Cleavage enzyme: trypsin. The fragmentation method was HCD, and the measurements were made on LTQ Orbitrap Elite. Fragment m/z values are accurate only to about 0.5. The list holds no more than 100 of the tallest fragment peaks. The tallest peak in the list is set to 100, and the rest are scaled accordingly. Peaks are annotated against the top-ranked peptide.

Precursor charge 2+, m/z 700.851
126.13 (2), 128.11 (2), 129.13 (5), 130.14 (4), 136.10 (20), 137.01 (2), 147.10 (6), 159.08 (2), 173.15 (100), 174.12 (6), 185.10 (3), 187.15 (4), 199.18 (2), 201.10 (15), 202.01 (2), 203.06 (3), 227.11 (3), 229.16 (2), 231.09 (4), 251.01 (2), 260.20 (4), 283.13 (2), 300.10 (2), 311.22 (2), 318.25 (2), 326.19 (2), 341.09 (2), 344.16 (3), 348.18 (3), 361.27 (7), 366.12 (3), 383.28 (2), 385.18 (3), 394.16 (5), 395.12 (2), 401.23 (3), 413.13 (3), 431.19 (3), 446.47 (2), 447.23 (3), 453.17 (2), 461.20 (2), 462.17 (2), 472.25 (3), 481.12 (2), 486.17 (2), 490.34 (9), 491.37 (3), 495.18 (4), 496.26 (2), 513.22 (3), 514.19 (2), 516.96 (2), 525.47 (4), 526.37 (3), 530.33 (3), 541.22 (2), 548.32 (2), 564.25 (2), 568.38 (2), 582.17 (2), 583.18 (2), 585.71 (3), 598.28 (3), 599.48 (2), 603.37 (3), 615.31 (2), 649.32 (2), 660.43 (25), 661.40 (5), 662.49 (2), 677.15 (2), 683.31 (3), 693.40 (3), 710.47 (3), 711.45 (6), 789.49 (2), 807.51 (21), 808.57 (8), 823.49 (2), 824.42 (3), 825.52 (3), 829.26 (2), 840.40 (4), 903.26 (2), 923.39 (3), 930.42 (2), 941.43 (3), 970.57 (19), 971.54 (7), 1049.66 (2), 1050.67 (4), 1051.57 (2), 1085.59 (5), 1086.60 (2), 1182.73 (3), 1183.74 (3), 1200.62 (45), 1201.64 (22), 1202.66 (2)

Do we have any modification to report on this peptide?
No, there is none to report.

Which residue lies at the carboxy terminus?
K (lysine).

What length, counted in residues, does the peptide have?
Residues: 12.

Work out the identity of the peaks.
129.13 y1-H2O; 136.10 immonium Y; 147.10 y1; 173.15 a2; 201.10 b2; 260.20 y2; 361.27 y3; 413.13 b4-H2O; 431.19 b4; 490.34 y4; 491.37 y4 13C; 603.37 y5; 660.43 y6; 661.40 y6 13C; 789.49 y7-H2O; 807.51 y7; 808.57 y7 13C; 970.57 y8; 971.54 y8 13C; 1085.59 y9; 1086.60 y9 13C; 1200.62 y10; 1201.64 y10 13C

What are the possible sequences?
SLDDYFGLETLK
Confidence: very strong
Also possible: none in contention

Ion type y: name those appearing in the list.
y1, y2, y3, y4, y5, y6, y7, y8, y9 and y10.

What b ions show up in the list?
b2 and b4.

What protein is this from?
Small ribosomal subunit protein uS9 (rpsI, B8I816, Ruminiclostridium cellulolyticum), residues 34 to 45.

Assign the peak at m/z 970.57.
Peak m/z 970.57 -> y8: the last 8 residues (YFGLETLK), charge 1+.